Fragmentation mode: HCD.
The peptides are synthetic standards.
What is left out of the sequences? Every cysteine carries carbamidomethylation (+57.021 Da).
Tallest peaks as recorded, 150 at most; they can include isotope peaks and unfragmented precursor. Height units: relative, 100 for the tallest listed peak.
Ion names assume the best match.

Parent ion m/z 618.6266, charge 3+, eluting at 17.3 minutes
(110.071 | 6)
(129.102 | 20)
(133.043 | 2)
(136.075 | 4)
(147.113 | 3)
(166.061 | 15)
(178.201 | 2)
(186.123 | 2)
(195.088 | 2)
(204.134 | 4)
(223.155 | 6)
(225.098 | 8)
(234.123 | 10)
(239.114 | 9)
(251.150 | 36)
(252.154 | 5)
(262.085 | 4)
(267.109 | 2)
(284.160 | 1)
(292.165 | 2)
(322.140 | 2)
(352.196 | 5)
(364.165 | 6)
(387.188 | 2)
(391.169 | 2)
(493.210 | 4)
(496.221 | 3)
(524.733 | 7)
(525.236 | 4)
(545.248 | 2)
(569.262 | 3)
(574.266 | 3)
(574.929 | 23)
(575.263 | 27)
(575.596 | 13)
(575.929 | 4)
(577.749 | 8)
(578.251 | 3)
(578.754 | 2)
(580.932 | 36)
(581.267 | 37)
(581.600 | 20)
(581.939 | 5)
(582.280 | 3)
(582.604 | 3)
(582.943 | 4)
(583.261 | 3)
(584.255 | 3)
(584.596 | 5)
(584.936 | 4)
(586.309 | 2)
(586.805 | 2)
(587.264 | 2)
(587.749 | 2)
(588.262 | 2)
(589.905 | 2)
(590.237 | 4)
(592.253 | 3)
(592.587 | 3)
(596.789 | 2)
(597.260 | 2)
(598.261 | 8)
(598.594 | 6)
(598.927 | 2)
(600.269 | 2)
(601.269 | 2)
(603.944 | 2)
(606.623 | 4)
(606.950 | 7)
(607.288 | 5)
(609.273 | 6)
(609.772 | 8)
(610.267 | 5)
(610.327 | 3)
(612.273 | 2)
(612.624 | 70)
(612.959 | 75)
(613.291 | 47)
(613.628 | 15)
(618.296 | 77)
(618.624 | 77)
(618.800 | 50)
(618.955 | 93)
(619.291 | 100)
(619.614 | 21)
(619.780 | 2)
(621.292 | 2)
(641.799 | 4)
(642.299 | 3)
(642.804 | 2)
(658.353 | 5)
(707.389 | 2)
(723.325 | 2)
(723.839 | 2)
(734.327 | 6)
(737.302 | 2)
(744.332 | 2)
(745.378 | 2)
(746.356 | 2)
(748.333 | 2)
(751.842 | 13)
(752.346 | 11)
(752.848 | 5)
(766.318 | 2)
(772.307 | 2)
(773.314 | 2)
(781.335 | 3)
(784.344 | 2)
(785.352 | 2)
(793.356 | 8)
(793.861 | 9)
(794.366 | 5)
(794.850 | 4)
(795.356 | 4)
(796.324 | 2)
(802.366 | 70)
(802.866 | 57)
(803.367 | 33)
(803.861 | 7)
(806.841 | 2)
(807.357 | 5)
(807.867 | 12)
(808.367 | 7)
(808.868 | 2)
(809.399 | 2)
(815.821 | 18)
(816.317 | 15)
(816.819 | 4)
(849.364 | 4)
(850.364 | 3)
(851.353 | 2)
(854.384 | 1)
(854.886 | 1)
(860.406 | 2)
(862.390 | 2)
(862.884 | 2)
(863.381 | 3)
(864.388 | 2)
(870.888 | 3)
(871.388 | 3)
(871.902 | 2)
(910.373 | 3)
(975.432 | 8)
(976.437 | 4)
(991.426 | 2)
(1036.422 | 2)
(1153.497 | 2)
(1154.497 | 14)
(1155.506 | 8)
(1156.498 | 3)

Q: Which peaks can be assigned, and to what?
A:
- 147.113: y1
- 204.134: y2
- 364.165: y3
- 493.210: y4
- 781.335: y6
- 391.169: y6++
- 910.373: y7
- 1154.497: y9
- 577.749: y9++
- 641.799: y10++
- 723.325: y11++
- 751.842: y12++
- 802.366: y13++
- 870.888: y14++
- 580.932: y14+++
- 251.150: b2
- 352.196: b3
- 854.384: b14++
- 129.102: y1-H2O
- 186.123: y2-H2O
- 793.356: y13-H2O++
- 223.155: a2
- 612.624: p-H2O+++
- 618.624: p+++
- 239.114: internal HT
- 292.165: internal YK
- 322.140: internal TGY
- 110.071: immonium H
- 133.043: immonium C(cam)
- 136.075: immonium Y
- 252.154: b2 isotope
- 578.251: y9++ isotope
- 578.754: y9++ 2nd isotope
- 581.267: y14+++ isotope
- 581.600: y14+++ 2nd isotope
- 581.939: y14+++ 3rd isotope
- 612.959: p-H2O+++ isotope
- 613.291: p-H2O+++ 2nd isotope
- 613.628: p-H2O+++ 3rd isotope
- 618.955: p+++ isotope
- 619.291: p+++ 2nd isotope
- 642.299: y10++ isotope
- 642.804: y10++ 2nd isotope
- 752.346: y12++ isotope
- 752.848: y12++ 2nd isotope
- 793.861: y13-H2O++ isotope
- 794.366: y13-H2O++ 2nd isotope
- 802.866: y13++ isotope
- 803.367: y13++ 2nd isotope
- 803.861: y13++ 3rd isotope
- 854.886: b14++ isotope
- 871.388: y14++ isotope
- 1155.506: y9 isotope

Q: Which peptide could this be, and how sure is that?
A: IHTGYKPFECKECGK
Confidence: 0.99